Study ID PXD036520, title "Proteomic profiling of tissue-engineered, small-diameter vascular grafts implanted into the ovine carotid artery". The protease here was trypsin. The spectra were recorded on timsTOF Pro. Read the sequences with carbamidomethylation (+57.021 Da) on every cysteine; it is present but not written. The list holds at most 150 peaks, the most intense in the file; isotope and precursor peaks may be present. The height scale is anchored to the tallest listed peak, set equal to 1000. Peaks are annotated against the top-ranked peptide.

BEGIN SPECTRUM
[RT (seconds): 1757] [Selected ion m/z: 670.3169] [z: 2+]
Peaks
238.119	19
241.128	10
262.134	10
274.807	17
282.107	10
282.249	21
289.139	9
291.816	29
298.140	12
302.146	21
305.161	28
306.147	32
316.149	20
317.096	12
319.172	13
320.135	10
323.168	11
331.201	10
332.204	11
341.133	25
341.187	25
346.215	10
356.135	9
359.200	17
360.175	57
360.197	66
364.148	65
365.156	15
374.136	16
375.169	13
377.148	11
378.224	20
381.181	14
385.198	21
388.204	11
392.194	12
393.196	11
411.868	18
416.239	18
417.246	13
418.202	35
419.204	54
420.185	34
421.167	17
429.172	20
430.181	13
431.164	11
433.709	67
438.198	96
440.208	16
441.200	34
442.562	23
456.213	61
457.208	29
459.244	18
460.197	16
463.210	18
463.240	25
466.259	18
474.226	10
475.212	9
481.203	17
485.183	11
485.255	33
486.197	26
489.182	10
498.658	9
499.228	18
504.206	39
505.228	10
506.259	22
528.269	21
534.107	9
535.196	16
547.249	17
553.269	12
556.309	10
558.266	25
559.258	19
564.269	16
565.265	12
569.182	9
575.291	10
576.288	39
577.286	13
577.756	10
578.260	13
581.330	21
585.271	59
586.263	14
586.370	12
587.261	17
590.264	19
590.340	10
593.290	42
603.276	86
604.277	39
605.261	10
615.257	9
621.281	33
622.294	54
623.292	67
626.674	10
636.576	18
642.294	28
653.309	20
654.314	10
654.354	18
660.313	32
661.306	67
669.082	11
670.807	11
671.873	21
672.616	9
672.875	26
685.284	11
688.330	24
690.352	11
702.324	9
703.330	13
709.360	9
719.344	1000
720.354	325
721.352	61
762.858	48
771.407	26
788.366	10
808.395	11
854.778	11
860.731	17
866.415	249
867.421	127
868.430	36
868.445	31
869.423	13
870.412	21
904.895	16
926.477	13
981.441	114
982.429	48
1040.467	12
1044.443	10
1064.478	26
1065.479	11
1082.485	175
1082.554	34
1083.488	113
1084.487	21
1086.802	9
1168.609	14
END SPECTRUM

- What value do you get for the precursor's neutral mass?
  (m/z − 1.00728) × 2 = 1338.619 Da.

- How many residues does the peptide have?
  The peptide is 12 residues long.

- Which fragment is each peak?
  418.202 y3, 622.294 y5, 719.344 y6, 360.175 y6++, 866.415 y7, 433.709 y7++, 981.441 y8, 1082.485 y9, 621.281 b6, 605.261 y5-NH3, 702.324 y6-NH3, 1064.478 y9-H2O, 456.213 b5-H2O, 603.276 b6-H2O, 593.290 a6, 661.306 precursor-H2O++, 298.140 int. VTD-H2O, 302.146 int. FPG, 316.149 int. VTD, 364.148 int. TDF, 604.277 b6-H2O iso1, 867.421 y7 iso1, 868.430 y7 iso2, 1065.479 y9-H2O iso1, 1083.488 y9 iso1, 1084.487 y9 iso2

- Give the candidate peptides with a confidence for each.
  GTVTDFPGFNER
Probability: 0.99